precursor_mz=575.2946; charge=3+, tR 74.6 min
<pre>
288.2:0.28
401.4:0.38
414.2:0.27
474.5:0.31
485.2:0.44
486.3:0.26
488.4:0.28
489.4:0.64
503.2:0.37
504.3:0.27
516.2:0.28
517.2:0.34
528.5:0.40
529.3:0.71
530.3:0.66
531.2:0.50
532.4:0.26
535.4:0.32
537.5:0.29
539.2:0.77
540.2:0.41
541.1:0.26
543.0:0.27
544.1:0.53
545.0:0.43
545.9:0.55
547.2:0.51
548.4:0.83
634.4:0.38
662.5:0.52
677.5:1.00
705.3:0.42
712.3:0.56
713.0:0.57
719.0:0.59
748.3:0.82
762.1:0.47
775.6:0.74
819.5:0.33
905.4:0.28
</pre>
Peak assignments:
ion	m/z
y2 +LR	288.2
y3 +I	401.4
y4 +M[Oxidation]	548.4
y5 +E	677.5
y7 +AA	819.5
y10²⁺ +AAE	545.9
y13²⁺ +LGY	712.3
y14²⁺ +V	762.1
b4	414.2
b6 +GY	634.4
b7 +A	705.3
b9 +AE	905.4
b13²⁺	662.5
b14²⁺ +I	719.0
b15²⁺ +L	775.6
Rank 1: NSVLGYAAEAAEM[Oxidation]ILR
Probability: 99%
Formula: C74H122N20O25S | Calculated mass: 1722.8611 Da | Cleavages seen: 11 of 15 | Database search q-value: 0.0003 | Taxon: Trypanosoma cruzi

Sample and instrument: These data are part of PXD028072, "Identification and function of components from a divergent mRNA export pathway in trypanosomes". The sample under study is from Trypanosoma cruzi Dm28c. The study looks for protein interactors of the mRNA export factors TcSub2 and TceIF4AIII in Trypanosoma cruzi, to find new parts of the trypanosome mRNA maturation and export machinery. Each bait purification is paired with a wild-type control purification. Sample conditions: strain: Dm28c; treatment: pull-down bait TcSub2. Proteolysis was carried out with trypsin. Spectra were acquired on LTQ Orbitrap XL ETD. Fragment m/z values are accurate only to about 0.5.